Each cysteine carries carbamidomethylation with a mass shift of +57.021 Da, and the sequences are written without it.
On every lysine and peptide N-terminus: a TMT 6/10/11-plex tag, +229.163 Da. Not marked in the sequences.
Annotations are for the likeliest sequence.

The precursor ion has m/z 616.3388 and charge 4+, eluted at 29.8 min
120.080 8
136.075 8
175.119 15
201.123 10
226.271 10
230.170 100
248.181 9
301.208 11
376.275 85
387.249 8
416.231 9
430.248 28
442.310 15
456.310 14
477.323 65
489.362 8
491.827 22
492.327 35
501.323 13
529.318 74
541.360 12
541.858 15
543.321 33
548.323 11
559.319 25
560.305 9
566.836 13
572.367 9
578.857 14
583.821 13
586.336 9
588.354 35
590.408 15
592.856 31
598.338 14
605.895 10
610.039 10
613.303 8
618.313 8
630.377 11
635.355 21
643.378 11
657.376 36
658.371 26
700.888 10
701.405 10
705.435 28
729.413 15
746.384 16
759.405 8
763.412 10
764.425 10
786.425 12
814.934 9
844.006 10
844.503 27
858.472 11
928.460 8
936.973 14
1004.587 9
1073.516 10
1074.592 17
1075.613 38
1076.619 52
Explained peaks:
230.17: cleaved tag
376.28: y1+
387.25: b3++
416.23: b2+
477.32: y2+
543.32: b7++
590.41: y3+
592.86: b8++
657.38: b9++
700.89: b10++
705.44: y4+
786.43: b12++
814.93: b13++
928.46: b15-NH3++
936.97: b15++
Proposed peptides: {"EGKPGGTVESGNGEDLTK": "confident, 99%"}
PTMs: only the fixed ones
Monoisotopic mass: 2461.3269 Da
Error: -0.3 ppm
Explained intensity: 37%
Bonds covered: 12 of 17
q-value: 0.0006
Protein match: Lariat debranching enzyme (DBR1, Q9UK59)
Location: 490-507
Taxon: Homo sapiens
Measured neutral mass: 2461.326 Da
Order not shown by the fragments: E1-G2, P4-T7, G11-N12

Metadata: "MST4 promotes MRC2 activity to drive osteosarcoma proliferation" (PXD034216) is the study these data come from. The sample analysed here came from Homo sapiens. The sample: strain: SaOS-2; material: osteosarcoma cells; tmt mix: MST4 overexpression and empty vector control, three replicates each. Cleaved with trypsin. Spectra were recorded on Orbitrap Fusion using HCD fragmentation.